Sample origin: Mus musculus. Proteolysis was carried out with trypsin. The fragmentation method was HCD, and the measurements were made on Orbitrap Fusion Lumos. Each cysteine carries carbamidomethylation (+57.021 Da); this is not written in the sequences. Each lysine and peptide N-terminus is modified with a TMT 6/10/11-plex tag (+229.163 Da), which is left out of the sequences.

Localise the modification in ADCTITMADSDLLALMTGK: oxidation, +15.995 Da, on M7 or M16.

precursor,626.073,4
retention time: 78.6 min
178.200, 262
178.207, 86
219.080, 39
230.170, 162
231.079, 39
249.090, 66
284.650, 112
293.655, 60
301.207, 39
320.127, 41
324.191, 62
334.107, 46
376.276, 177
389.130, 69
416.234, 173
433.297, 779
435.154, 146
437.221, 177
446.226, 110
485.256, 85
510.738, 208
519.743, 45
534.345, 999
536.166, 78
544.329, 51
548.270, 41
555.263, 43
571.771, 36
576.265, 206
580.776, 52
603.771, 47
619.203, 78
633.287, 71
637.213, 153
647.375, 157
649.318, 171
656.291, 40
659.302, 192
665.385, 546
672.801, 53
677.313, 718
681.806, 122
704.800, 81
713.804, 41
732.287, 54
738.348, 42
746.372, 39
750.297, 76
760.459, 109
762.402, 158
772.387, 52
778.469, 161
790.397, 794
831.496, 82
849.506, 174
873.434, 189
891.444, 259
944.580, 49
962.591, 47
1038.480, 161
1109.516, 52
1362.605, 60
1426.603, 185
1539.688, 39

ADCTITM(ox)ADSDLLALMTGK, modified at M7. What is seen for y4 at 665.385, y6 at 849.506 and b11 at 1426.603 fits M7 and does not fit M16.

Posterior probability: 0.99
Fragment ions:
* 534.345 = y3
* 790.397 = b5
* 433.297 = y2
* 677.313 = b4
* 665.385 = y4
* 891.444 = b6
* 576.265 = b3
* 659.302 = b4-H2O
* 873.434 = b6-H2O
* 1426.603 = b11
* 376.276 = y1
* 849.506 = y6
* 416.234 = b2
* 649.318 = a4
* 230.170 = cleaved tag
* 1038.480 = b7
* 778.469 = y5
* 762.402 = a5
* 647.375 = y4-H2O
* 435.154 = internal TM(ox)AD
* 760.459 = y5-H2O
* 831.496 = y6-H2O
* 389.130 = internal ADSD
* 249.090 = internal TM(ox)
* 324.191 = y4-H2O^2+
* 1362.605 = b11-CH4SO
* 1109.516 = b8
* 772.387 = b5-H2O
* 944.580 = y7-H2O
* 962.591 = y7
* 334.107 = internal M(ox)AD
* 548.270 = a3
* 320.127 = internal TM(ox)A
* 219.080 = internal M(ox)A
* 1539.688 = b12
* 301.207 = b1
* 231.079 = internal TM(ox)-H2O